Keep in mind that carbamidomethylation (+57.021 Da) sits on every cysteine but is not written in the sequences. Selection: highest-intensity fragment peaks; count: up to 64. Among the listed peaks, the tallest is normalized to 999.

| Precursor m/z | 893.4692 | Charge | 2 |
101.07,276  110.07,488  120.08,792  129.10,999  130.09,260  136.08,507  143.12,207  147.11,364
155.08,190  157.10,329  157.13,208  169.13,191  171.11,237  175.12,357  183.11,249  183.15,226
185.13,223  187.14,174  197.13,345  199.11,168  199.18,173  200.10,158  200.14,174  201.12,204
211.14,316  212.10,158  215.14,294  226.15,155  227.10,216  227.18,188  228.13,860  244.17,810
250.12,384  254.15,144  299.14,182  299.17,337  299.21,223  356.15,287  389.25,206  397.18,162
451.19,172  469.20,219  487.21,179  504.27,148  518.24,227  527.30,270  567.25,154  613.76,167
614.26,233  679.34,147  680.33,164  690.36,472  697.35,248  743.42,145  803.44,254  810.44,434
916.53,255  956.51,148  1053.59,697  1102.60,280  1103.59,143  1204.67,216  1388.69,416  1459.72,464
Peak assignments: y1 = 175.12; y3 = 389.25; y4 = 504.27; y5 = 690.36; y6 = 803.44; y7 = 916.53; y8 = 1102.60; y11 = 1388.69; y12 = 1459.72; b2 = 157.10; b3 = 228.13; a2 = 129.10; a3 = 200.14; int GAVA = 299.17
Suggested sequence: VGAVAGNDWLIWDITR
ID confidence: confident, 99%
Other possibilities: none
Modifications: none
Calculated mass: 1784.9210 Da
Precursor error: +1.6 ppm
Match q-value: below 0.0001
Neutral mass: 1784.924 Da

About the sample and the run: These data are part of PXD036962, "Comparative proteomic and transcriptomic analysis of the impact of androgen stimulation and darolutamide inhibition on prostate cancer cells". Sample source (organism): Homo sapiens. VCaP cells lysed in 5% SDS, trypsin digestion (S-trap), high-pH reverse phase fractionation into 6 fractions, 2 h nanoLC-MS/MS on Q Exactive Plus, label-free quantification with MaxQuant. Recorded for this sample: strain: VCaP; material: prostate cancer cell line. Protein digestion was performed with trypsin. MS instrument: Q Exactive Plus | fragmentation: HCD.